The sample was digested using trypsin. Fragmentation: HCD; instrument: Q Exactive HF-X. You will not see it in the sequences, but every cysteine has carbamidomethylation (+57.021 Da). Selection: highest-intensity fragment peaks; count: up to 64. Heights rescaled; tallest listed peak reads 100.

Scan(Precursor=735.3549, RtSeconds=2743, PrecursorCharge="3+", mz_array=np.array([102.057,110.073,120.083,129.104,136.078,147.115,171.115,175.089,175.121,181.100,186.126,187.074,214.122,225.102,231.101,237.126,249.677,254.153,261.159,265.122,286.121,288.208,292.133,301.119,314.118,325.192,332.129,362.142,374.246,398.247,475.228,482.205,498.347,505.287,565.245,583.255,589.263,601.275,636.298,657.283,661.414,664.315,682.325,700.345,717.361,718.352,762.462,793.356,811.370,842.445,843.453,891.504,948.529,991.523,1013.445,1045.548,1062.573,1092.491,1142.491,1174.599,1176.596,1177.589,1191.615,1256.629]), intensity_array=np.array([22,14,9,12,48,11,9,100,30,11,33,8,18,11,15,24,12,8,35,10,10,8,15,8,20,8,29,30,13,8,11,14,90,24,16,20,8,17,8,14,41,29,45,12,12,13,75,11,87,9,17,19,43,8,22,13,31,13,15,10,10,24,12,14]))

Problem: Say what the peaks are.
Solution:
y1 +R: 175.121
y2 +I: 288.208
y4 +PL: 498.347
y4^2: 249.677
y5 +Y: 661.414
y6 +T: 762.462
y7 +E: 891.504
y8 +G: 948.529
y9 +N: 1062.573
y10 +E: 1191.615
b2 +HS: 225.102
b4 +QE: 482.205
b5 +T: 583.255
b5^2: 292.133
b6 +V: 682.325
b7 +E: 811.370
b8 +W[Oxidation]: 1013.445
b9 +E: 1142.491
b11^2 +NG: 657.283
y9-NH3: 1045.548
y10-NH3: 1174.599
b5-H2O: 565.245
b6-H2O: 664.315
b7-H2O: 793.356
int GE: 187.074
int ET: 231.101
int TY-CO: 237.126
int TY: 265.122
int ENG: 301.119
int EW[Oxidation]-H2O: 314.118
int EW[Oxidation]: 332.129
imm E: 102.057
imm H: 110.073
imm Y: 136.078

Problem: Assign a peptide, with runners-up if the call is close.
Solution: HSQETVEW[Oxidation]ENGETYPLIR (prob. 0.90)

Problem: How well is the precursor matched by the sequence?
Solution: A theoretical m/z of 735.3467 puts the error at +11.2 ppm.

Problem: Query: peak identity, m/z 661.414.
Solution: m/z 661.414 corresponds to y5, i.e. the last 5 residues (YPLIR), charge 1+.

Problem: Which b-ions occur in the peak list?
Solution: b2, b4, b5, b6, b7, b8, b9 and b11.

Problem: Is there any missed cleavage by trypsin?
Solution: No site was missed.